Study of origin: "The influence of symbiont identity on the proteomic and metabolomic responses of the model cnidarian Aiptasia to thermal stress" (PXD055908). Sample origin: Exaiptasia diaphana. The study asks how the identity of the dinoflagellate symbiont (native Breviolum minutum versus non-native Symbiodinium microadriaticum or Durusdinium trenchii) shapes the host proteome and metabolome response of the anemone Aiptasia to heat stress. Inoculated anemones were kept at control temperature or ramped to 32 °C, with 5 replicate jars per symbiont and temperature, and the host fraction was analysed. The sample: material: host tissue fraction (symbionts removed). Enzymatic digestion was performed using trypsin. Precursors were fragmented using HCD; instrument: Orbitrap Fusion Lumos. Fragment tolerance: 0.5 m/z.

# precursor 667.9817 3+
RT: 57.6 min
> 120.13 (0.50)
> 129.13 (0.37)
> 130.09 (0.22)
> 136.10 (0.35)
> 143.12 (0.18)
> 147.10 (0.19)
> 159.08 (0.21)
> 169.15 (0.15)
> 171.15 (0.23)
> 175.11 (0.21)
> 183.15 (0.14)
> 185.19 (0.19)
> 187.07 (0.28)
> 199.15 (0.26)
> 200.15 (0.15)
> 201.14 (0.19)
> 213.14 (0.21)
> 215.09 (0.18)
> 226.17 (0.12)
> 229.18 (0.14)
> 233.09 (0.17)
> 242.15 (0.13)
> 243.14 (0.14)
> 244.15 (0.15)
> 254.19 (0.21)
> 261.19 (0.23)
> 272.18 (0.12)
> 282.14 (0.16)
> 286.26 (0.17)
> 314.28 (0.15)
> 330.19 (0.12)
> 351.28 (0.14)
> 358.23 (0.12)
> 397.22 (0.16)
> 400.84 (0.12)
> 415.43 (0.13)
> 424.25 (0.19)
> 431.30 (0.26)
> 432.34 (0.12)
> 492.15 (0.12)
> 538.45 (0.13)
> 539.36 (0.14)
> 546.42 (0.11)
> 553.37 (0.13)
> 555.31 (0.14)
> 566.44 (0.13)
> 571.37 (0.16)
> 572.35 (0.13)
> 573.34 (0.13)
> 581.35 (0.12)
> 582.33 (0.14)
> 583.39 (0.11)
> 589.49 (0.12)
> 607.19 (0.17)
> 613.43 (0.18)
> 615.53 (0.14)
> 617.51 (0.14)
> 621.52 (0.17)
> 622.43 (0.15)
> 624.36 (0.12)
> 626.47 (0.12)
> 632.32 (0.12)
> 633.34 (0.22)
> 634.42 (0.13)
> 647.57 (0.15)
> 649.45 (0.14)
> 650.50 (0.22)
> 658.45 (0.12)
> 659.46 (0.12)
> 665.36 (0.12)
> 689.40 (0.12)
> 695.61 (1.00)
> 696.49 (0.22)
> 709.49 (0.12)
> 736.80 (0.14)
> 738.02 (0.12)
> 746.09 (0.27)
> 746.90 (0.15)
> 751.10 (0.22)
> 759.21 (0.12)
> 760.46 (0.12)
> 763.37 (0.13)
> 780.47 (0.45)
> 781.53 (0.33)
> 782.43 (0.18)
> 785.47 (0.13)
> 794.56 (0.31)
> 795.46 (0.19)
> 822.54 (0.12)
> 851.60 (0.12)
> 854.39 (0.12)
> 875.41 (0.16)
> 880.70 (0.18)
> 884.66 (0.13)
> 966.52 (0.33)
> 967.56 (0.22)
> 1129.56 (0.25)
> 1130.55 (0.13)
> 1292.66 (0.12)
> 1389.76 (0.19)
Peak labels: 147.10 -> y1 | 431.30 -> y3 | 546.42 -> y4 | 633.34 -> y5 | 780.47 -> y6 | 966.52 -> y7 | 1129.56 -> y8 | 1292.66 -> y9 | 1389.76 -> y10 | 695.61 -> y10++ | 746.09 -> y11++ | 794.56 -> y12++ | 187.07 -> b2 | 129.13 -> y1-H2O | 286.26 -> y2-NH3 | 763.37 -> y6-NH3 | 282.14 -> b3-H2O | 397.22 -> b4-H2O | 272.18 -> a3 | 120.13 -> imm. F | 136.10 -> imm. Y | 159.08 -> imm. W | 967.56 -> y7 isotope | 1130.55 -> y8 isotope
Matches:
1. EGIDPTPYYWFSDQRK	99%
Precursor mass error: -1.8 ppm; Share of listed intensity explained: 36%; Bond coverage: 12 of 15; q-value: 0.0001; Observed mass: 2000.923 Da